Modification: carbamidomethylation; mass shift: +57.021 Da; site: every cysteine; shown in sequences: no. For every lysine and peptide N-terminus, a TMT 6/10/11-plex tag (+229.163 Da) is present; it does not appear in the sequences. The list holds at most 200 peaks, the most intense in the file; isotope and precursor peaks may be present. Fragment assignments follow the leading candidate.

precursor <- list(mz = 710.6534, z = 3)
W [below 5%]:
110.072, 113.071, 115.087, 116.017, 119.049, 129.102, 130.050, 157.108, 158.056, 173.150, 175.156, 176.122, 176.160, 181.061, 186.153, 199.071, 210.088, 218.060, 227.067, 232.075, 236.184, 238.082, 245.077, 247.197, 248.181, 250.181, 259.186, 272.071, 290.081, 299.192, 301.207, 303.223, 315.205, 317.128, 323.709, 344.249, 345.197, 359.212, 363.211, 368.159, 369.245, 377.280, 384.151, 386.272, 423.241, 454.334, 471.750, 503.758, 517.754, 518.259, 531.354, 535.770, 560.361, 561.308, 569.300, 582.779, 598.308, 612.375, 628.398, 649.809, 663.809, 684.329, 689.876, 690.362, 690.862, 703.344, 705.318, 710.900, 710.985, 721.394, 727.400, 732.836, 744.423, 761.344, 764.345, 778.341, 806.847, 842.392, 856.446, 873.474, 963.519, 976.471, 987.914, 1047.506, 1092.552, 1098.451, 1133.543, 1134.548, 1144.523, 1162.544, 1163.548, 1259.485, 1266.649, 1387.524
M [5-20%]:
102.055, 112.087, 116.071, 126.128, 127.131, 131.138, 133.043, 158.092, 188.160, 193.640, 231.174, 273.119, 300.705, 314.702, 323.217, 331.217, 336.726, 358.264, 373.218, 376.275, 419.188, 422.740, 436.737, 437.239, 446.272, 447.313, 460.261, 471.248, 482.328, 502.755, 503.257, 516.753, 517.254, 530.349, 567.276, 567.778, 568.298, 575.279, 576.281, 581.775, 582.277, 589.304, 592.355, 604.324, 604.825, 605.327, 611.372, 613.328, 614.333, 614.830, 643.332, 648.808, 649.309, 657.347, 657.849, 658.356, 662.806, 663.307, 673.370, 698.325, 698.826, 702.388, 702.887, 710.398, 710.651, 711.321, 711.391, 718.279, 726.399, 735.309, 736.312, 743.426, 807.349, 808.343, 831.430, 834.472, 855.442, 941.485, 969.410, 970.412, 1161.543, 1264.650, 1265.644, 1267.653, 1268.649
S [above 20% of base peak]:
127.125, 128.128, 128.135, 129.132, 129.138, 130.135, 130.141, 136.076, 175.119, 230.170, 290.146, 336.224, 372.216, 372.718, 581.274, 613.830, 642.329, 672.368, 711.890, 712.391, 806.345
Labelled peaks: y1 +R (175.119), y2 +D (290.146), y3 +E (419.188), y5 +GV (575.279), y6 +C (735.309), y6++ (368.159), y7 +A (806.345), y8 +Y (969.410), y9 +E (1098.451), y11 +EC (1387.524), b1 +R (386.272), b1++ (193.640), b2++ +L (250.181), b3 +E (628.398), b3++ (314.702), b4 +D (743.426), b4++ (372.216), b5++ +E (436.737), b6++ +C (516.753), b7 +E (1161.543), b7++ (581.274), b8++ +Y (662.806), b9++ +A (698.325), b10++ +C (778.341), y1-H2O (157.108), y1-NH3 (158.092), y2-NH3 (273.119), y6-NH3 (718.279), b2-NH3 (482.328), b3-NH3 (611.372), b4-NH3 (726.399), b4-H2O++ (363.211), b5-NH3 (855.442), b7-NH3 (1144.523), a7 (1133.543), precursor+++ (710.651), internal CG (218.060), internal ED-H2O (227.067), internal AC (232.075), internal ED (245.077), internal EC-H2O (272.071), internal EC (290.081), internal CGV (317.128), imm. E (102.055), imm. R-NH3 (112.087), imm. C(cam) (133.043), imm. Y (136.076), cleaved tag (230.170), tag reporter (126.128), tag reporter (127.125), tag reporter (127.131), tag reporter (128.128), tag reporter (128.135), tag reporter (129.132), tag reporter (129.138), tag reporter (130.135), tag reporter (130.141), tag reporter (131.138), y1 13C (176.122), cleaved tag 13C (231.174), b3++ 13C (315.205), b4++ 13C (372.718), b4++ 13C2 (373.218), b5++ 13C (437.239), b6++ 13C (517.254), b6++ 13C2 (517.754), y5 13C (576.281), b7++ 13C (581.775), b7++ 13C2 (582.277), b7++ 13C3 (582.779), b3-NH3 13C (612.375), b8++ 13C (663.307), b8++ 13C2 (663.809), b9++ 13C (698.826), precursor+++ 13C (710.985), precursor+++ 13C2 (711.321), b4-NH3 13C (727.400), y6 13C (736.312), b4 13C (744.423), y7 13C (807.349), b5-NH3 13C (856.446), y8 13C (970.412), a7 13C (1134.548), b7 13C (1162.544), b7 13C2 (1163.548)
Proposed sequence: RLEDECEYACGVEDR
Probability: 99%
PTMs: only the fixed ones
Molecular formula: C83[13C]4H137N24[15N]O33S2
Calculated monoisotopic mass: 2128.9357 Da
Precursor mass error: +1.3 ppm
Matched intensity: 55%
Bond coverage: 13 of 14
Taxon: Mus musculus
Observed mass: 2128.938 Da
Cleavage: one end was not made by the enzyme
Residues whose order the peaks leave open: G11-V12

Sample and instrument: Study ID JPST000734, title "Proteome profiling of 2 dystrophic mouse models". Sampled organism(s): Mus musculus. Proteome profiling of tibialis anterior muscle from wild-type C57BL/6 mice and two dystrophin-deficient Duchenne muscular dystrophy models (mdx and mdx52) at three ages, with three mice per group. Each age was analysed as one TMT10 set containing all three genotypes, then fractionated by peptide isoelectric focusing. Conditions of this sample: strain: C57BL/6 background; material: tibialis anterior muscle; health: mixed: healthy and Duchenne muscular dystrophy models; time: 16 weeks of age; multiplexed genotypes: wild type, mdx, mdx52 (3 mice each); fraction: IEF fraction 21. Digestion of the proteins employed trypsin. These are HCD spectra acquired on Q Exactive.